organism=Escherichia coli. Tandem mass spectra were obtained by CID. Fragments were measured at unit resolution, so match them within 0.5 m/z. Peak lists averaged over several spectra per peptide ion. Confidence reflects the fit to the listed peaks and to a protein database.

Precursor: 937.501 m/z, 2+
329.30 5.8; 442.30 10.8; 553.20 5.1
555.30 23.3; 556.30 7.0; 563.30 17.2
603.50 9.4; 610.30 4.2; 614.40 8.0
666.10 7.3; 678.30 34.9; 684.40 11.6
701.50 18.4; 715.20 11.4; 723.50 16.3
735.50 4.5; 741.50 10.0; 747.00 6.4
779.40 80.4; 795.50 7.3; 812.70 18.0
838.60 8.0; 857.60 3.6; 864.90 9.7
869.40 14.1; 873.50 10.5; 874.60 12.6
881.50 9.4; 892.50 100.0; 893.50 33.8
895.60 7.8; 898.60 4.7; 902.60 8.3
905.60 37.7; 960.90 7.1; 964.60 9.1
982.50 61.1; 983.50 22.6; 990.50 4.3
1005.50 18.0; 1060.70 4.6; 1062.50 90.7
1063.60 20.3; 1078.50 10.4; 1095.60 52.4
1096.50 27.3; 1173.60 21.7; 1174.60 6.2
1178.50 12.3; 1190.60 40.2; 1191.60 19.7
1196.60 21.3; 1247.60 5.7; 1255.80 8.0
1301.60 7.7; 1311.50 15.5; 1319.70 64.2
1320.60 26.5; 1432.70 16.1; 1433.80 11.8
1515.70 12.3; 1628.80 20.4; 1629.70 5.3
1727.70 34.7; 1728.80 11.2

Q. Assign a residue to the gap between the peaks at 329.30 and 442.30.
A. The step is 113.00; leucine or isoleucine (L/I) has residue mass 113.08 and matches it.

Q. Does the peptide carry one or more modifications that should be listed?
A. Yes, the peptide carries oxidation on M14.

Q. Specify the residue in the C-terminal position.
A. Lysine [K].

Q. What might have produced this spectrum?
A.
1. AEQLIEQGIITDGM[Oxidation]IVK [0.99]

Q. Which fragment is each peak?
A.
  329.30 b3
  442.30 b4
  555.30 b5
  556.30 b5 M+1
  563.30 y5
  678.30 y6
  684.40 b6
  779.40 y7
  795.50 b7-NH3
  869.40 b8
  892.50 y8
  893.50 y8 M+1
  982.50 b9
  983.50 b9 M+1
  1005.50 y9
  1062.50 y10
  1063.60 y10 M+1
  1078.50 b10-NH3
  1095.60 b10
  1096.50 b10 M+1
  1173.60 y11-NH3
  1174.60 y11-NH3 M+1
  1190.60 y11
  1191.60 y11 M+1
  1196.60 b11
  1301.60 y12-H2O
  1319.70 y12
  1320.60 y12 M+1
  1432.70 y13
  1433.80 y13 M+1
  1515.70 b14
  1628.80 b15
  1629.70 b15 M+1
  1727.70 b16
  1728.80 b16 M+1

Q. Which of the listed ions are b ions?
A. b3, b4, b5, b6, b8, b9, b10, b11, b14, b15 and b16.

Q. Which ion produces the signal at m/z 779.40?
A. The ion y7 gives the peak at m/z 779.40; it corresponds to the last 7 residues (TDGMIVK), charge 1+.

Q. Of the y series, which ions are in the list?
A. y5, y6, y7, y8, y9, y10, y11, y12 and y13.

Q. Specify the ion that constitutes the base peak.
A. At m/z 892.50 the ion is y8, which denotes the last 8 residues (ITDGMIVK), charge 1+.